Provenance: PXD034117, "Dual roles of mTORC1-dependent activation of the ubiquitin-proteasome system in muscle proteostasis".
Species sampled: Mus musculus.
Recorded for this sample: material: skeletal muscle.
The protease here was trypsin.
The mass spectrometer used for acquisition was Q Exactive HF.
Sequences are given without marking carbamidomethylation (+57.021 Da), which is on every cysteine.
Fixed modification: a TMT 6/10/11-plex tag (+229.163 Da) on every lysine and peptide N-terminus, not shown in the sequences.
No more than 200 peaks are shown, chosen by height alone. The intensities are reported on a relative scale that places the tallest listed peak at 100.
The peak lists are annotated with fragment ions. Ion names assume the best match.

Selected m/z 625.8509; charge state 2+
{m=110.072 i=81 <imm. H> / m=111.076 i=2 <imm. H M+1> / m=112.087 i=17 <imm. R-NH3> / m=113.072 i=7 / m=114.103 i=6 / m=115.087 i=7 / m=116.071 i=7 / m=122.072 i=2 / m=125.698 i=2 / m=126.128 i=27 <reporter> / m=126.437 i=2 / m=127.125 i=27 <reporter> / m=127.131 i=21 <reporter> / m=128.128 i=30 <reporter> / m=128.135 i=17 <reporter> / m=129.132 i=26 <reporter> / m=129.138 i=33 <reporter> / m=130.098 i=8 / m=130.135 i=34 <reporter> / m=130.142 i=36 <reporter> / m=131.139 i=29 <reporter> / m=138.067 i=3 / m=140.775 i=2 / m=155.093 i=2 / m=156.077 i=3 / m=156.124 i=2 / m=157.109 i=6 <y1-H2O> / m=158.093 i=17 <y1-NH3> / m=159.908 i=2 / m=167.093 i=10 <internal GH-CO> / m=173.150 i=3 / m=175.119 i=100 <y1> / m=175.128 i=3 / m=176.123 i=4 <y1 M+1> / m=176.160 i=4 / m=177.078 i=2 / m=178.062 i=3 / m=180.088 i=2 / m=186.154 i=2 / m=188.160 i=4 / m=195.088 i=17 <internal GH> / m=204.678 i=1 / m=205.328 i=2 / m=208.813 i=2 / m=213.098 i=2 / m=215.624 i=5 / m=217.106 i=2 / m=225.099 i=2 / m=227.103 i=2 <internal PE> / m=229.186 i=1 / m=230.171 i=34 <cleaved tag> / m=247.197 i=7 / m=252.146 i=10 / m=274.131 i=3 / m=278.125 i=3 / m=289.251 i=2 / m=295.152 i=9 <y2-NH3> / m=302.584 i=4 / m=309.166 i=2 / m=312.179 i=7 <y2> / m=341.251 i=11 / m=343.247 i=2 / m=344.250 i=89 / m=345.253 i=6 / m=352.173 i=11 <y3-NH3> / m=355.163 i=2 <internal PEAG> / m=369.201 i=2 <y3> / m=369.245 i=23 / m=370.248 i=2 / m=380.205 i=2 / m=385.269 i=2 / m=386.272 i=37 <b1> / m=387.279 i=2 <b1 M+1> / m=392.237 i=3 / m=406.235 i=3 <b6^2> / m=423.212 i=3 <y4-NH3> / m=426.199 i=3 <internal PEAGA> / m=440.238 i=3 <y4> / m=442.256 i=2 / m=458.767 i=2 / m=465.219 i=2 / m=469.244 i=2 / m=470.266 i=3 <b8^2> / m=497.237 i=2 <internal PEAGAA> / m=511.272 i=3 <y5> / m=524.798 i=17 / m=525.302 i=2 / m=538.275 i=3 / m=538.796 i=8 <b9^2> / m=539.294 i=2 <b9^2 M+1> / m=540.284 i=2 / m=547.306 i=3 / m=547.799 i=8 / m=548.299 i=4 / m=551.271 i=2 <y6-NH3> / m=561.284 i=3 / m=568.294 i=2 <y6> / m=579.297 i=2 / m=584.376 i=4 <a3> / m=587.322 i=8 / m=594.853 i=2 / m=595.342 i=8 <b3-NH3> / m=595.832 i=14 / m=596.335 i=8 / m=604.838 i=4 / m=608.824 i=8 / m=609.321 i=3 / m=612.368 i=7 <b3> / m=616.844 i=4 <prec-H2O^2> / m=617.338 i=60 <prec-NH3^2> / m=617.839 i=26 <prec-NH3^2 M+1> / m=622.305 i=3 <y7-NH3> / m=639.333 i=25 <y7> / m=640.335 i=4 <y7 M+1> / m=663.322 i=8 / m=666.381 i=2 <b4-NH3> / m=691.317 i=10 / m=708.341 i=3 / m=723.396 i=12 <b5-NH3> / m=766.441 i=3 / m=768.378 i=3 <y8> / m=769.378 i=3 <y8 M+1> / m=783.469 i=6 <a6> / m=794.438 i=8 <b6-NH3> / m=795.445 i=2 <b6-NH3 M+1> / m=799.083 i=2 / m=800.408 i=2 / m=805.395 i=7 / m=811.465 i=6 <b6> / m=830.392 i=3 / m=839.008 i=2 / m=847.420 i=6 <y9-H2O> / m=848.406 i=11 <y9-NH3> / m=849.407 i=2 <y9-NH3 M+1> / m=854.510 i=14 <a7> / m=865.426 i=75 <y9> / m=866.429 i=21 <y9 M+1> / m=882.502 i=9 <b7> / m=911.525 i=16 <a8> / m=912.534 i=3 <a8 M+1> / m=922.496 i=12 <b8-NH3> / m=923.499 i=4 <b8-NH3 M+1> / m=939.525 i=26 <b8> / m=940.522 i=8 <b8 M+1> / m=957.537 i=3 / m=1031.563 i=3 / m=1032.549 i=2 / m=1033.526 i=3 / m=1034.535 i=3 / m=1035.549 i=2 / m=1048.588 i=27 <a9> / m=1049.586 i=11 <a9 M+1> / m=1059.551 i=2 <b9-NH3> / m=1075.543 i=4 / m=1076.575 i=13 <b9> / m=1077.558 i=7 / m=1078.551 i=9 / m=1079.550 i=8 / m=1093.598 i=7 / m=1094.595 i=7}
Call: RPEAGAAGHR, probability 99%
Modifications: only the fixed ones; Formula: C49[13C]4H88N19[15N]O15; Calculated monoisotopic mass: 1249.6843 Da; Observed mass: 1249.687 Da; Stretches of unproven order: none